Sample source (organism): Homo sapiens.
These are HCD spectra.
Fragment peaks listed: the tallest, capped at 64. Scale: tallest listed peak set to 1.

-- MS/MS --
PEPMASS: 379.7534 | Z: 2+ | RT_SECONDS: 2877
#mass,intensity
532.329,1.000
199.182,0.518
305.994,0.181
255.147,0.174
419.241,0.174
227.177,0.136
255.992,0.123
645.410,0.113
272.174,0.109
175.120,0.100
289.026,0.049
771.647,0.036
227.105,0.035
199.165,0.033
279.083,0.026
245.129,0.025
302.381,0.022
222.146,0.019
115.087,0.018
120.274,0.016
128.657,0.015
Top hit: LILFPR, 0.60; alternatively IILFPR, 0.35
Observed mass: 757.492 Da
Peaks accounted for under the best match: {"y(4)": 532.329, "a(2)": 199.182, "y(2)-NH3": 255.147, "y(3)": 419.241, "b(2)": 227.177, "y(5)": 645.410, "y(2)": 272.174, "y(1)": 175.120, "FP internal": 245.129}